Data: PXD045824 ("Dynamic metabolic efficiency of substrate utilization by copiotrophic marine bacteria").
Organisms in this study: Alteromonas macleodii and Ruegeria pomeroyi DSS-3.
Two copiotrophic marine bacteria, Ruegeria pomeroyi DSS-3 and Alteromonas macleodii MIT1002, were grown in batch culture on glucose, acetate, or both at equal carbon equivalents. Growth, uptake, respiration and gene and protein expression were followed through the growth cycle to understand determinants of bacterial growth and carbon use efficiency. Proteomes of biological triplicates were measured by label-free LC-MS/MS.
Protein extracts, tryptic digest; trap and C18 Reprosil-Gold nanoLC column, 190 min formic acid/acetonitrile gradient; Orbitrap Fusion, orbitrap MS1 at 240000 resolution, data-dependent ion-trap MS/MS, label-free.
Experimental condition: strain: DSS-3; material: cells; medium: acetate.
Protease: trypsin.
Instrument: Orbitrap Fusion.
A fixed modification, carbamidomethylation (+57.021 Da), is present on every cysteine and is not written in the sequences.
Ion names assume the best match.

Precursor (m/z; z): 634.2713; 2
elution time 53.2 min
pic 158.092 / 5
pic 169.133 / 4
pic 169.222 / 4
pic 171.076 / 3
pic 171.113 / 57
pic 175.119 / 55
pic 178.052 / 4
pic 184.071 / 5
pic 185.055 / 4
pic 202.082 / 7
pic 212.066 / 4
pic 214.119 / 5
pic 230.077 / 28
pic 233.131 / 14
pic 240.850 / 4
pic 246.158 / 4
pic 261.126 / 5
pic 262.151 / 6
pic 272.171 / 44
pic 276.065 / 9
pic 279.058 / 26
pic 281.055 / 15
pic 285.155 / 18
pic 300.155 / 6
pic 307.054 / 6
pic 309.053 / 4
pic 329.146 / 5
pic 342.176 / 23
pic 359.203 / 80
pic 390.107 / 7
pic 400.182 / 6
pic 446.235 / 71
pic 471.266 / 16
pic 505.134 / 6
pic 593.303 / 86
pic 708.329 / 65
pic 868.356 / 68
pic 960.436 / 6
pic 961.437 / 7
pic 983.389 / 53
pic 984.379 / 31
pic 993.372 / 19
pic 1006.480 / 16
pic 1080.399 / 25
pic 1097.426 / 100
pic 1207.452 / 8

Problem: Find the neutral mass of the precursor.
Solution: The value is 1266.528 Da, the product of (m/z − 1.00728) and 2.

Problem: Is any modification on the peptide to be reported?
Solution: None to report.

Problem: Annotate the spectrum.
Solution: 175.119 y1+ +R, 262.151 y2+ +S, 359.203 y3+ +P, 446.235 y4+ +S, 593.303 y5+ +F, 708.329 y6+ +D, 868.356 y7+ +C, 983.389 y8+ +D, 1097.426 y9+ +N, 171.113 b2+ +AV, 285.155 b3+ +N, 400.182 b4+ +D, 158.092 y1-NH3+, 342.176 y3-NH3+, 1080.399 y9-NH3+, 202.082 internal ND-CO, 214.119 internal VN, 230.077 internal ND, 276.065 internal DC, 329.146 internal VND, 390.107 internal NDC, 505.134 internal NDCD

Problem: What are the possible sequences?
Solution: AVNDCDFSPSR
Confidence in the match: very high, 99%

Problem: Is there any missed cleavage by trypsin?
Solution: None were missed.

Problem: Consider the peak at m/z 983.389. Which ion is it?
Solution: mz=983.389; ion=y8+; description=the last 8 residues (DCDFSPSR), charge 1+

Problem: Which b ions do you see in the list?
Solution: b2, b3 and b4.

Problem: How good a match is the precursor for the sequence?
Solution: The calculated m/z is 634.2722, so the error is -1.5 ppm.